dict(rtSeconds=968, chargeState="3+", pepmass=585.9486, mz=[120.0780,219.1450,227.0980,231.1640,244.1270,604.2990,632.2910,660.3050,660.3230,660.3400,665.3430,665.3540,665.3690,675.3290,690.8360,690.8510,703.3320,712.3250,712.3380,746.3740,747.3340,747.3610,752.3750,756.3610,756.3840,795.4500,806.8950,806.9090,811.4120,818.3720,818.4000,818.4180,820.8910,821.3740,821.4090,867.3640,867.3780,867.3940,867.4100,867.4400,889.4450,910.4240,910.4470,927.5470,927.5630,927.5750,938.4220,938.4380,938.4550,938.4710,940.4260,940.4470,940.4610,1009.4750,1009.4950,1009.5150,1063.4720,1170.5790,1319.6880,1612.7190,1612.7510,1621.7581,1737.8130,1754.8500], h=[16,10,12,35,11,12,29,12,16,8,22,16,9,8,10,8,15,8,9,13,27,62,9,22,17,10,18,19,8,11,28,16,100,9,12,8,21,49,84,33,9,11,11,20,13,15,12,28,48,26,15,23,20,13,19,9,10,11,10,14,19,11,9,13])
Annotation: y5 (660.3050); y6 +S (747.3340); y7 +A (818.3720); y8 +A (889.4450); b5 (665.3430); b6 +S (752.3750); b7 +D (867.3940); b8 +A (938.4380); b9 +A (1009.4750); b12^2+ +SQR (690.8360); b13^2+ +M (756.3610); b14^2+ +E (820.8910); y2-H2O (227.0980); b13-H2O^2+ (747.3610); a2 (219.1450); a8 (910.4470); immonium F (120.0780)
Rank 1: FVRFDSDAASQRMEP, very strong
Modifications: none | Chemical formula: C75H114N22O25S | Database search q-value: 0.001 | From protein: HLA class I histocompatibility antigen, A alpha chain (HLA-A, P04439) | Protein positions: 57-71 | Measured neutral mass: 1754.824 Da | Order not fixed by the main ion series: F1-D5, Q11-R12

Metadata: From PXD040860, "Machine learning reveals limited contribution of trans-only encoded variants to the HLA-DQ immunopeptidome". The origin of the sample is Homo sapiens. Digestion enzyme: none used. The peptides were measured on TripleTOF 5600.